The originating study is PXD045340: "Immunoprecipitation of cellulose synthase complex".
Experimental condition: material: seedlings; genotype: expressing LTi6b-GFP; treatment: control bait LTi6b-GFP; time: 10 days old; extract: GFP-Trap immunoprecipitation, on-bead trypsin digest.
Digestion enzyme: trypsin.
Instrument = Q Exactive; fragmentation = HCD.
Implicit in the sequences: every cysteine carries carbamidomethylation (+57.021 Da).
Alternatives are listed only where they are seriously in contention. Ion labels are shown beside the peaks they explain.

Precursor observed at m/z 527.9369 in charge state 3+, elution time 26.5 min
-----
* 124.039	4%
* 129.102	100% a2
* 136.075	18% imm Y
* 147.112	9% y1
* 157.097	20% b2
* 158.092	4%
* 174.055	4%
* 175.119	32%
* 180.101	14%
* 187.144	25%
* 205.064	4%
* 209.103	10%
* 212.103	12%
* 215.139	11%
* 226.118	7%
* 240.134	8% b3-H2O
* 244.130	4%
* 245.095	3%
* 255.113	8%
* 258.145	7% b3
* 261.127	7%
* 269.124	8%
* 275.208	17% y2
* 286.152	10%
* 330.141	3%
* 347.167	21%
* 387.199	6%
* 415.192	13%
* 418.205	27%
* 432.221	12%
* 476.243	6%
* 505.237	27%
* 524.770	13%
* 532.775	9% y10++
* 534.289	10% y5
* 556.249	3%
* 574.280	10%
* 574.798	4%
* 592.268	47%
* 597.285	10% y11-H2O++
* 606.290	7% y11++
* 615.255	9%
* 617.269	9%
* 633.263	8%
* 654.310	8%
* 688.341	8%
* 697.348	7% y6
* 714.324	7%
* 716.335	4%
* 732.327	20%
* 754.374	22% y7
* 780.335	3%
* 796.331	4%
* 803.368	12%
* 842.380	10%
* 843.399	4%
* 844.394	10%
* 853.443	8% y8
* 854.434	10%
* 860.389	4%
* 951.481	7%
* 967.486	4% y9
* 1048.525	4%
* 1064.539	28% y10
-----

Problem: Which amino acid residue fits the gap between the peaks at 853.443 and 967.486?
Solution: The gap is 114.043, which matches asparagine (N), residue mass 114.043.

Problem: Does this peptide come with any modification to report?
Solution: Yes, record oxidation on M5.

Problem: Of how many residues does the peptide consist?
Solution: The peptide is 15 residues long.

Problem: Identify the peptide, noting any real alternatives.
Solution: GVTLM(+15.99)PNVGYGSDKK
Match confidence: near certain, 99%

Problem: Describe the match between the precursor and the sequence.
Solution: theoretical_mz=527.9362; error=+1.3 ppm.

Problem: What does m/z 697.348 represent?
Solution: m/z 697.348: y6, the last 6 residues (YGSDKK), charge 1+.

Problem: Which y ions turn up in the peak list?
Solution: y1, y2, y5, y6, y7, y8, y9, y10 and y11.

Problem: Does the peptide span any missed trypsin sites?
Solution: The number of missed sites is 1: after K14.